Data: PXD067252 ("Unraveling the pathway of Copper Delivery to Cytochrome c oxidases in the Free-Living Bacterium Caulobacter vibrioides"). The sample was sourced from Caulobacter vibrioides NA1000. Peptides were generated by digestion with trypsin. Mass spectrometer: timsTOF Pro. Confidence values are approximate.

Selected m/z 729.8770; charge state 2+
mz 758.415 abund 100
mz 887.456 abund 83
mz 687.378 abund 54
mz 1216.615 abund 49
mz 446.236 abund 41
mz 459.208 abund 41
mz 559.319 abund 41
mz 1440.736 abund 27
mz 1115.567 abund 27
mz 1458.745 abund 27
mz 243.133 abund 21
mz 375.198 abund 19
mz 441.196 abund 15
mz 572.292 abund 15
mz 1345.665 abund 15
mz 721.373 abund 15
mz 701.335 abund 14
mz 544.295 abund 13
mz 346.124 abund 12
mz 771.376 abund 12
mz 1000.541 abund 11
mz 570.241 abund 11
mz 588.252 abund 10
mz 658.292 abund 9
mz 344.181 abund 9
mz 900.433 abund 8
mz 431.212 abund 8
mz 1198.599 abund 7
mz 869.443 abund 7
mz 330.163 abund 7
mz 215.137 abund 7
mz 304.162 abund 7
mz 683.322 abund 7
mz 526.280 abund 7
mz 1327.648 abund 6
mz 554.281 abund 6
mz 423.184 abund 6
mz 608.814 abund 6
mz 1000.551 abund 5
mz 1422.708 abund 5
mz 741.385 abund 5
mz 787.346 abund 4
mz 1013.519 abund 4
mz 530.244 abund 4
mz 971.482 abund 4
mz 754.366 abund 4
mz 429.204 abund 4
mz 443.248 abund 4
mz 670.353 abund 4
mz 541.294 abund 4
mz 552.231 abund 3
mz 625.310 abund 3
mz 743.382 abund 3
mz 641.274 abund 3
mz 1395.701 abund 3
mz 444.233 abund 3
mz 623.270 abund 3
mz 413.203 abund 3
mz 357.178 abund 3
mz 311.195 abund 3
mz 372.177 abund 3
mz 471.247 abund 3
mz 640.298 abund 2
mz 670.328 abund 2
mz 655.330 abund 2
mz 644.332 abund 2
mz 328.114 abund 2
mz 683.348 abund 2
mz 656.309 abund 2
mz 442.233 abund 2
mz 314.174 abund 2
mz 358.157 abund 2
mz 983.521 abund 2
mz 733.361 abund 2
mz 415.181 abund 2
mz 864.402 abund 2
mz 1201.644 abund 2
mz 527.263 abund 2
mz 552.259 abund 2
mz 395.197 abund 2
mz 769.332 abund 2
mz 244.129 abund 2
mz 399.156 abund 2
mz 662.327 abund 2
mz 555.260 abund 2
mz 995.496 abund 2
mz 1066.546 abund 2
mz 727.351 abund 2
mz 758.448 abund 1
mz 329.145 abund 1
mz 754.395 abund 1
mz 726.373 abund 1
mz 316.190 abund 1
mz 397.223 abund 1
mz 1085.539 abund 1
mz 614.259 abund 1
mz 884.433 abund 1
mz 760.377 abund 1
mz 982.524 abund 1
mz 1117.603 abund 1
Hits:
1) IETDLEAQLAAER (secure, 99%)
Calculated mass: 1457.7362 Da; Mass error: +2.2 ppm; Bond coverage: 11 of 12; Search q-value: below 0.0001; Protein match: Intermediate filament-like cell shape determinant creS (creS, A0A0H3CD98); Location: 233-245; Organism: Caulobacter vibrioides
What each peak is: y7+ at 758.415 | y8+ at 887.456 | y6+ at 687.378 | y11+ at 1216.615 | y4+ at 446.236 | b4+ at 459.208 | y5+ at 559.319 | y10+ at 1115.567 | precursor+ at 1458.745 | b2+ at 243.133 | y3+ at 375.198 | b4-H2O+ at 441.196 | b5+ at 572.292 | y12+ at 1345.665 | b6+ at 701.335 | a5+ at 544.295 | internal ETD at 346.124 | y9+ at 1000.541 | b3+ at 344.181 | b8+ at 900.433 | a4+ at 431.212 | y11-H2O+ at 1198.599 | y8-H2O+ at 869.443 | internal TDL at 330.163 | a2+ at 215.137 | y2+ at 304.162 | b6-H2O+ at 683.322 | y12-H2O+ at 1327.648 | b5-H2O+ at 554.281 | y11++ at 608.814 | y7-NH3+ at 741.385 | b9+ at 1013.519 | b7-H2O+ at 754.366 | y4-NH3+ at 429.204 | y6-NH3+ at 670.353 | y8++ at 444.233 | internal ETD-H2O at 328.114 | internal LEAQ at 442.233 | internal LEA at 314.174 | y9-NH3+ at 983.521 | b9-H2O+ at 995.496 | b10-H2O+ at 1066.546 | internal EAQ at 329.145 | a3+ at 316.190 | y9-H2O+ at 982.524